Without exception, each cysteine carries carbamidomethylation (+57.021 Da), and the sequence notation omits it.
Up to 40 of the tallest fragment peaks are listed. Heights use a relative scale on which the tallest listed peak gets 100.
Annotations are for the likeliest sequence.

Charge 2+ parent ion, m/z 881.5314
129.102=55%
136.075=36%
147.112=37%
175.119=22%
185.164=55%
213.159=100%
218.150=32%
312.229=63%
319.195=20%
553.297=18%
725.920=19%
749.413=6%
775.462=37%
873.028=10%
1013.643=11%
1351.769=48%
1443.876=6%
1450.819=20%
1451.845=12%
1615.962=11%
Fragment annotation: 147.11 = y1 +K, 218.15 = y2 +A, 319.20 = y3 +T, 553.30 = y5 +SF, 749.41 = y7 +PV, 1351.77 = y12, 1450.82 = y13 +V, 725.92 = y13 2+, 775.46 = y14 2+ +V, 213.16 = b2 +LV, 312.23 = b3 +V, 1013.64 = b9, 1443.88 = b13, 1615.96 = b15 +TA, 129.10 = y1-H2O, 185.16 = a2, 873.03 = precursor-NH3 2+, 136.08 = imm. Y
Candidates:
- LVVVGYLRLPVSFTAK (0.99)
Elemental formula: C85H140N20O20; Precursor error: -4.0 ppm; Cleavages seen: 8 of 15; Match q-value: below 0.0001; Protein's organism: Pseudomonas putida

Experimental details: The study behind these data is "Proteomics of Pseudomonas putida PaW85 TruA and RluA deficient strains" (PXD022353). Biological source: Pseudomonas putida KT2440. The sample: strain: PaW85 (KT2440 isogenic); material: whole cells; genotype: wild type; medium: M9 glucose + casamino acids; time: mid-log phase. Protease used: trypsin. Run on LTQ Orbitrap XL.